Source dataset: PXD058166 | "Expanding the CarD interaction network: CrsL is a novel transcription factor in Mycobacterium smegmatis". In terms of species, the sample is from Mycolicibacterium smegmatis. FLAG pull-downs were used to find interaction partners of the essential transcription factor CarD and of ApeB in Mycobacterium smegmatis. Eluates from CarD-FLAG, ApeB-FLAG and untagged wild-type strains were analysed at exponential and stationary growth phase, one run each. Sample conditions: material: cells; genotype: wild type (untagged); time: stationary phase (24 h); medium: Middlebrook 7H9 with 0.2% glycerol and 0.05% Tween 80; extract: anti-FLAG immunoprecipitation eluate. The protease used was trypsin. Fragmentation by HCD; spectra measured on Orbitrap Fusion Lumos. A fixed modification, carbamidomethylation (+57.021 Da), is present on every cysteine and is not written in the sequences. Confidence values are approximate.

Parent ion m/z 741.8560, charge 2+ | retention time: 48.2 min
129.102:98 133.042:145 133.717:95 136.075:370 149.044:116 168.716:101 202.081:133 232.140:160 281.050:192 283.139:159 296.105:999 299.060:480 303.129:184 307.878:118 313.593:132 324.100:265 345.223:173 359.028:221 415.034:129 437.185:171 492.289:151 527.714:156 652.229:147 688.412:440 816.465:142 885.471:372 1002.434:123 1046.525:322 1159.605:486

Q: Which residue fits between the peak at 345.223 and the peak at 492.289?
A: A gap of 147.066 fits phenylalanine (F), residue mass 147.068.

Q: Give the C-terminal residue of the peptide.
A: That is arginine (R).

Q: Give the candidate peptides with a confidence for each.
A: CYLDDQPVFLGR
How sure: confident

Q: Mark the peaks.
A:
* 232.140 = y2 +GR
* 345.223 = y3 +L
* 492.289 = y4 +F
* 688.412 = y6 +PV
* 816.465 = y7 +Q
* 1046.525 = y9 +DD
* 1159.605 = y10 +L
* 324.100 = b2 +CY
* 437.185 = b3 +L
* 133.042 = a1
* 296.105 = a2
* 136.075 = Imm-Y

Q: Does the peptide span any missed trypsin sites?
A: No missed sites.

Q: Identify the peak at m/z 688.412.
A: m/z 688.412 is identified as y6, representing the last 6 residues (PVFLGR), charge 1+.

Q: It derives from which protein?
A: Primosomal protein (MSMEI_1644, I7G4K7), residues 276 to 287.

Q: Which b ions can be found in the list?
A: b2 and b3.